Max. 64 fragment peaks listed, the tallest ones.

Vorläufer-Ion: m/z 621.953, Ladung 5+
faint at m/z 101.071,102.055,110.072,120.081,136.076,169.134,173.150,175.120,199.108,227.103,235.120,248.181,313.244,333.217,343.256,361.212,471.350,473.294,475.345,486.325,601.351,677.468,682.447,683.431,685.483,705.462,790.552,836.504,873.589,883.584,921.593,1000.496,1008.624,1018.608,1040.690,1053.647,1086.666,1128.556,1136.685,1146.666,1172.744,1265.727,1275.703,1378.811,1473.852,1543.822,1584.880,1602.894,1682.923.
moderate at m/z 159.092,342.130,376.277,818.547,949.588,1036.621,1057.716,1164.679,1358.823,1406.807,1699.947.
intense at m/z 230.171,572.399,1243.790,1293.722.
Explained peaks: immonium Q (101.071); immonium E (102.055); immonium H (110.072); immonium W (159.092); internal PE-CO (199.108); internal PE (227.103); intact tag (230.171); internal PH (235.120); internal PED (342.130); y1 (376.277); b2 (471.350); internal DK(tmt) (473.294); y2 (475.345); internal K(tmt)Q (486.325); y3 (572.399); internal DK(tmt)Q (601.351); a4 (677.468); y4-H2O (682.447); y4-NH3 (683.431); b4 (705.462); a5 (790.552); b5 (818.547); a6 (921.593); b6 (949.588); internal PEDWDK(tmt) (1000.496); a7 (1008.624); b7-H2O (1018.608); b7 (1036.621); y5-NH3 (1040.690); y5 (1057.716); a8 (1136.685); b8-H2O (1146.666); b8 (1164.679); y6 (1172.744); a9 (1265.727); b9-H2O (1275.703); b9 (1293.722); y7 (1358.823); a10 (1378.811); b10 (1406.807); y8 (1473.852); y9-H2O (1584.880); y9 (1602.894); y10-NH3 (1682.923); y10 (1699.947)
Best hit: IK(tmt)PHLMSQELPEDWDK(tmt)QPVK(tmt)
ID confidence: near certain
Competing matches: none in contention
Modifications: a TMT 6/10/11-plex tag on K2, a TMT 6/10/11-plex tag on K16 and a TMT 6/10/11-plex tag on K20 | Elemental formula: C133[13C]12H232N31[15N]3O38S | Monoisotopic mass: 3104.7301 Da | Matched intensity: 76% | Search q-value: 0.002 | Protein: Protein disulfide-isomerase (P4HB, P07237) | Residues: 351-370 | Species: Homo sapiens | Order taken from the database: I1-K2, P3-H4, K16-Q17

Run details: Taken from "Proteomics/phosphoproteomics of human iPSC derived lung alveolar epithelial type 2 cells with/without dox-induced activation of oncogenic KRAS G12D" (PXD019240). Source organism: Homo sapiens. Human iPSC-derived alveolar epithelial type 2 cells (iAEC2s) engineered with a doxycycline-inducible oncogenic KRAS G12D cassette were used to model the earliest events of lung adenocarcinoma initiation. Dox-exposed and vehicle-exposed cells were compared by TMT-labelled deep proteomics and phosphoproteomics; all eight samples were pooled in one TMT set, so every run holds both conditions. Experimental condition: strain: iPSC line with NKX2-1 GFP and SFTPC tdTomato reporters; material: iPSC-derived alveolar epithelial type 2 cells; genotype: doxycycline-inducible KRAS G12D in AAVS1; extract: whole proteome; tmt mix: doxycycline vs vehicle. Enzyme: trypsin. Measurements were performed with Q Exactive HF-X as the instrument. Multiply charged fragments may be listed at their singly charged m/z, since the data were charge-deconvoluted.